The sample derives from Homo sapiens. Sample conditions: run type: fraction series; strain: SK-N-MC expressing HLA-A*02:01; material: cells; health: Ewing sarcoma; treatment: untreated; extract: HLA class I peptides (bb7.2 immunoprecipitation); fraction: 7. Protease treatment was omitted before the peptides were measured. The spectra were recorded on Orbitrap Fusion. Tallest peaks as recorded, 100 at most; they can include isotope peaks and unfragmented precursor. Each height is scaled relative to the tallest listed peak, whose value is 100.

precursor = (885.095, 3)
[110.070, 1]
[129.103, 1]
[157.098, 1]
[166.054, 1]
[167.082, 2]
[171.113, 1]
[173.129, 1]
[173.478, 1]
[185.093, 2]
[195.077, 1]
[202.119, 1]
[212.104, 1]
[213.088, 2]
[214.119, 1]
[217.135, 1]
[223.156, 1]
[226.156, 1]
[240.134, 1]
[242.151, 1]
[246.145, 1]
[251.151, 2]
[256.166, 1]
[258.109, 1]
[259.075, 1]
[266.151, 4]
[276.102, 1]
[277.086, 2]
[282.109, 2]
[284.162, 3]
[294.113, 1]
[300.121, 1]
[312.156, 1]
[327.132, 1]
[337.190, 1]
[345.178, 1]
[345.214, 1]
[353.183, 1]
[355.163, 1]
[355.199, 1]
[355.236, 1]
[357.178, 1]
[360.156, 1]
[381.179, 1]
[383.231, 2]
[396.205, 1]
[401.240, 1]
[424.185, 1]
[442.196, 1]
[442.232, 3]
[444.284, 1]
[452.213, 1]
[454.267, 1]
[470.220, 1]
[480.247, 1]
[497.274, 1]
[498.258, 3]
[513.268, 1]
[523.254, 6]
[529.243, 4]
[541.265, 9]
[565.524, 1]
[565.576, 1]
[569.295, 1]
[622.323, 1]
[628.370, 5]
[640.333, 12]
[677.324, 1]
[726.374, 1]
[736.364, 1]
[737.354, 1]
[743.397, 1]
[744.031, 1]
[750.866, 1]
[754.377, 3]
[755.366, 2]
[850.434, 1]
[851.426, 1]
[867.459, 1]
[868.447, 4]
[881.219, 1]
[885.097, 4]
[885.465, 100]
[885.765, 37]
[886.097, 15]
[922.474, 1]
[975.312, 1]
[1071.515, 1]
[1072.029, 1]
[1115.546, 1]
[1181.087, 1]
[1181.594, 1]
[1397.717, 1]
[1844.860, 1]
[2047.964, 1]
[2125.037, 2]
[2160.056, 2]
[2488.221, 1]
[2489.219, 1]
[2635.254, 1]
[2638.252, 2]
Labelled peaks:
mz,ion
166.054,y(1) +M[Oxidation]
294.113,y(2) +Q
2125.037,y(18)
251.151,b(2) +HL
529.243,b(4) +YD
1844.860,b(15)
2160.056,b(18) +TTI
2488.221,b(21) +SLQ
276.102,y(2)-H2O
277.086,y(2)-NH3
396.205,b(3)-H2O
1071.515,b(18)-H2O(2+)
223.156,a(2)
885.097,parent(3+)
110.070,imm H
2489.219,b(21) M+1
Suggested sequence: HLYDPKMQTDKPFDQTTISLQM[Oxidation] (0.90)
PTMs: oxidation on M22 | Formula: C116H181N29O38S2 | Theoretical neutral mass: 2652.2564 Da | Bonds covered: 6 of 21 | Organism: Homo sapiens